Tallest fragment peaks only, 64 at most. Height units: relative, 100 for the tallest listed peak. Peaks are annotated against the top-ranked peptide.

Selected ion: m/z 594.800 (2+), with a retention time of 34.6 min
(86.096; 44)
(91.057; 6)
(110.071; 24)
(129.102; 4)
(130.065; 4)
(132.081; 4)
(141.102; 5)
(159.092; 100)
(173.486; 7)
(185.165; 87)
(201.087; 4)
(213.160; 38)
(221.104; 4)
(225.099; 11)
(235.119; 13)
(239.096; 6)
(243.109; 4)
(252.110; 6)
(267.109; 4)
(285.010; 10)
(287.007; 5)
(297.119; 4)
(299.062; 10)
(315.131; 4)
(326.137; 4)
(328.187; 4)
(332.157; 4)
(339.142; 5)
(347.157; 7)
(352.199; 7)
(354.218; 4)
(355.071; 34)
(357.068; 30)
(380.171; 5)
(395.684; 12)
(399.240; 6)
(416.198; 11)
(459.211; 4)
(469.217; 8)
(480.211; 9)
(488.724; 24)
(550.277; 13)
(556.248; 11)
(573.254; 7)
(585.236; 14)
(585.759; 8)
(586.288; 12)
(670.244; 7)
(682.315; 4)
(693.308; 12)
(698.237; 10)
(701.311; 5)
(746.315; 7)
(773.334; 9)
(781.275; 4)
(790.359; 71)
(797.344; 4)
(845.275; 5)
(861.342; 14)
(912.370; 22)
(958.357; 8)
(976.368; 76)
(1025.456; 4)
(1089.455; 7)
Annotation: imm L/I at 86.096 | imm H at 110.071 | imm W at 159.092 | a2 at 185.165 | y2-NH3 at 201.087 | b2 at 213.160 | int. HS at 225.099 | int. PH at 235.119 | int. NQ at 243.109 | int. HN at 252.110 | y3-NH3 at 315.131 | y3 at 332.157 | int. SHN at 339.142 | y6^2 at 347.157 | int. HNQ at 380.171 | y7^2 at 395.684 | b3 at 399.240 | int. PHSH at 459.211 | y4 at 469.217 | y8-NH3^2 at 480.211 | y8^2 at 488.724 | b9^2 at 550.277 | y5 at 556.248 | int. PHSHN at 573.254 | prec-NH3^2 at 586.288 | y6 at 693.308 | int. PHSHNQ at 701.311 | y7-NH3 at 773.334 | y7 at 790.359
Peptide call: VLWPHSHNQA (confidence 0.99)
Modifications: none; Chemical formula: C54H77N17O14; Explained intensity: 61%; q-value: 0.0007; Species: Homo sapiens

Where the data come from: Source species: Homo sapiens. Recorded for this sample: run type: fraction series; strain: SK-N-MC expressing HLA-A*02:01; material: cells; health: Ewing sarcoma; treatment: interferon gamma; dose: 100 IU/mL; time: 24 h; extract: HLA class I peptides (bb7.2 immunoprecipitation); fraction: 5. Was there a digestion step? No, the peptides were measured without protease treatment. The measurements used Orbitrap Fusion as the mass spectrometer and HCD for fragmentation.